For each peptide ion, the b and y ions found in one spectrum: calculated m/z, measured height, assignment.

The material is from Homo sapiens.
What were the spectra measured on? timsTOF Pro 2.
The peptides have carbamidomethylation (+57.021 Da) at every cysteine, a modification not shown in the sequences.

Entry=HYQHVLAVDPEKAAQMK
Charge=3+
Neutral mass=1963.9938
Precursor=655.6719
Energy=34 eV
m/z	rel. int.	annotation
1017.503	100	y9
665.315	91	b5
902.476	81	y8
333.161	79	b5²⁺
509.255	69	y9²⁺
566.247	62	b4
474.756	59	b8²⁺
532.270	52	b9²⁺
389.703	48	b6²⁺
1116.572	47	y10
805.424	45	y7
645.317	44	b11²⁺
477.249	38	y4
778.399	35	b6
594.308	28	y11²⁺
849.437	28	b7
451.742	26	y8²⁺
1063.532	26	b9
548.286	24	y5
301.130	20	b2
650.850	11	y12²⁺
676.381	10	y6

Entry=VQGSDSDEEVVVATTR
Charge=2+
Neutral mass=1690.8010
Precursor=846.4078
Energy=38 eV
m/z	rel. int.	annotation
377.214	100	y3
646.388	92	y6
547.320	47	y5
448.251	37	y4
1464.681	32	y14
487.215	31	b5
745.457	28	y7
1320.628	28	y12
1046.427	27	b10
1145.496	24	b11
574.247	23	b6
874.499	23	y8
372.188	22	b4
1118.569	21	y10
285.156	19	b3
1003.542	19	y9
1205.601	19	y11
689.274	16	b7
276.167	15	y2
228.134	12	b2
818.316	11	b8
1244.564	10	b12
947.359	9	b9
1407.660	6	y13
1315.601	4	b13
1416.649	4	b14

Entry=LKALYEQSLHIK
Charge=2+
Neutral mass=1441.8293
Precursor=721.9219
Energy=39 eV
m/z	rel. int.	annotation
1130.620	100	y9
397.256	95	y3
589.371	95	b5
1017.536	86	y8
854.473	79	y7
1046.588	57	b9
1183.647	57	b10
1201.658	54	y10
313.223	48	b3
260.197	46	y2
510.340	39	y4
725.430	38	y6
426.307	27	b4

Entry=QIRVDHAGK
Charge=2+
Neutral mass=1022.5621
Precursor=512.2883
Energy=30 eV
m/z	rel. int.	annotation
275.171	100	y3
626.326	63	y6
820.442	58	b7
612.346	38	b5
527.257	35	y5
398.251	26	b3
412.230	22	y4
895.511	20	y8

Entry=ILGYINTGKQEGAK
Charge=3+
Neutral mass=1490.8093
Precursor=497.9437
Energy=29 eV
m/z	rel. int.	annotation
466.743	100	y9²⁺
818.437	100	y8
660.367	90	y6
532.273	85	y5
932.480	76	y9
633.328	73	y12²⁺
523.285	52	y10²⁺
717.389	42	y7
404.214	37	y4
1045.564	21	y10

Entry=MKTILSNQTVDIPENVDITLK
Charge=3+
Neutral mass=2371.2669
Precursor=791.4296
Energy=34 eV
m/z	rel. int.	annotation
514.785	100	y9²⁺
1028.562	51	y9
509.273	16	b9²⁺
616.321	13	b11²⁺
788.433	13	b7
1141.646	13	y10
571.327	11	y10²⁺
587.359	10	b5
674.391	10	b6
688.424	10	y6
785.911	10	b14²⁺
1017.540	10	b9
361.245	9	y3
558.808	9	b10²⁺
1344.719	9	b12
1256.673	9	y11
260.197	8	y2
589.356	7	y5
672.863	7	b12²⁺
474.329	5	y4
802.467	5	y7
458.750	4	b8²⁺
474.274	4	b4
1456.789	4	y13
361.190	2	b3
931.509	2	y8
1006.522	2	b18²⁺
1231.635	2	b11
916.492	2	b8
1116.608	2	b10

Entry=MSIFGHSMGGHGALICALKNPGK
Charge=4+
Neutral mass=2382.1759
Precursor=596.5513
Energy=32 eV
m/z	rel. int.	annotation
571.747	100	b11²⁺
718.396	95	y14²⁺
635.776	91	b13²⁺
415.230	81	y4
332.164	62	b3
621.355	62	y12²⁺
301.187	55	y3
600.258	55	b12²⁺
543.325	44	y5
692.318	41	b14²⁺
920.936	35	b18²⁺
557.326	32	y10²⁺
656.409	26	y6
1000.561	26	y9
1241.703	25	y12
855.943	14	y17²⁺
887.477	14	y8
536.254	12	b5
727.446	12	y7
673.313	11	b6
1113.645	11	y10

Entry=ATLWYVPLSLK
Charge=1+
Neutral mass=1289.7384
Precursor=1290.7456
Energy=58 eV
m/z	rel. int.	annotation
557.366	100	y5
656.434	51	y6
1031.556	35	b9
819.497	21	y7
635.319	17	b5
734.387	14	b6
1118.661	14	y9

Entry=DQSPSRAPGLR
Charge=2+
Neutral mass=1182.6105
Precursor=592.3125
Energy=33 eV
m/z	rel. int.	annotation
442.277	100	y4
1009.506	94	b10
853.500	67	y8
513.314	45	y5
742.348	38	b7
331.125	34	b3
896.422	33	b9
756.448	28	y7
515.210	26	b5
671.311	11	b6

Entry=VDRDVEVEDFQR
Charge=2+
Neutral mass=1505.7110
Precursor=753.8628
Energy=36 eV
m/z	rel. int.	annotation
1057.480	100	b9
450.246	84	y3
714.342	81	b6
694.315	70	y5
371.204	67	b3
1021.495	63	y8
922.427	60	y7
942.453	51	b8
1136.522	51	y9
793.384	46	y6
486.231	34	b4
1332.607	16	b11
565.273	14	y4
1204.548	14	b10

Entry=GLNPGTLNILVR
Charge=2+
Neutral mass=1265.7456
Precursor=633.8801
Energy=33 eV
m/z	rel. int.	annotation
982.604	100	y9
828.530	96	y7
885.552	89	y8
500.355	75	y4
1096.647	70	y10
727.482	45	y6
387.271	41	y3
614.398	41	y5
880.489	41	b9
767.405	18	b8